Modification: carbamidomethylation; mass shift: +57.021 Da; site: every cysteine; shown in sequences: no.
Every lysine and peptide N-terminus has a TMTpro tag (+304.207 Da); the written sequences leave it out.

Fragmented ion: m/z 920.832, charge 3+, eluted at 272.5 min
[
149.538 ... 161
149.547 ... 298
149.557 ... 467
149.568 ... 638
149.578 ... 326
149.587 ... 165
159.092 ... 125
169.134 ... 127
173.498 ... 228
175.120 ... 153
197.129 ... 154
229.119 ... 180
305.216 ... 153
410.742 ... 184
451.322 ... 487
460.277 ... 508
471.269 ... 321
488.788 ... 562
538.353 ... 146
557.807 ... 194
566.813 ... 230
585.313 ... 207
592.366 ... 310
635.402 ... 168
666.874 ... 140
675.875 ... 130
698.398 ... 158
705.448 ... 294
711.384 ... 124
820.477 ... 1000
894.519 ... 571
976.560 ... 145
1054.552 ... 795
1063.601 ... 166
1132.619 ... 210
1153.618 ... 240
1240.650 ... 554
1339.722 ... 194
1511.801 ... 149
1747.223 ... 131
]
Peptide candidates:
- SSILDVGSSVTAVSVCPVLNPAQR (99%)
Modifications: only the fixed ones
Share of listed intensity explained: 53%
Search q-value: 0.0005
From protein: Elongator complex protein 2 (Elp2, Q91WG4)
Residues: 714-737
Taxon: Mus musculus
Precursor neutral mass: 2759.474 Da
Fragment annotation: 820.477: b5, 1054.552: y9, 894.519: y8, 1240.650: y11, 471.269: y4, 592.366: b3, 705.448: b4, 1153.618: y10, 1132.619: b9-H2O, 585.313: y5, 1339.722: y12, 229.119: int LD, 1063.601: b8, 698.398: y6, 197.129: int PV, 175.120: y1, 305.216: cleaved tag, 1511.801: y14, 976.560: b7, 169.134: int PV-CO

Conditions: Organism: Mus musculus. The peptides come from proteins digested with trypsin. How were the spectra acquired? On Orbitrap Fusion, using HCD.